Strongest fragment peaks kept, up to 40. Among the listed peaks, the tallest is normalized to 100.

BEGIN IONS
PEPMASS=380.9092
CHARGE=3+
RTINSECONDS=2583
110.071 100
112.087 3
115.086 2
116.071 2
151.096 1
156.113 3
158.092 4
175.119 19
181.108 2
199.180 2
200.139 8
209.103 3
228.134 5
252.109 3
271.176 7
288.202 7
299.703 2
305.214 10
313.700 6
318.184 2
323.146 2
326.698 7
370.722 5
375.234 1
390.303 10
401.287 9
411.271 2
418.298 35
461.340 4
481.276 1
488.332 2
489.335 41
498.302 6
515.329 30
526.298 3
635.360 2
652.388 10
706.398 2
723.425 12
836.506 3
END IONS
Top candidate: [TMTpro]-LAHNILR (0.99)
Formula: C45[13C]7H90N14[15N]2O12
Calculated mass: 1139.7100 Da
Mass error: -3.7 ppm
Bonds covered: 6 of 6
Species: Homo sapiens
Precursor neutral mass: 1139.706 Da
Cleavage: one end was not made by the enzyme
Marked peaks:
ion	m/z
Imm-H	110.071
Imm-R-NH3	112.087
y1-NH3	158.092
y1	175.119
AH-CO internal	181.108
NI-CO internal	200.139
AH internal	209.103
NI internal	228.134
HN internal	252.109
y2-NH3	271.176
y2	288.202
whole tag	305.214
b3++	313.700
y5-NH3++	318.184
AHN internal	323.146
y5++	326.698
b4++	370.722
p-NH3+++	375.234
a1	390.303
y3	401.287
b1	418.298
a2	461.340
b2	489.335
y4-NH3	498.302
y4	515.329
y5-NH3	635.360
y5	652.388
y6-NH3	706.398
y6	723.425

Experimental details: Source species: Homo sapiens. Protein digestion was performed with trypsin. The instrument was Orbitrap Exploris 480, and the fragmentation method was HCD.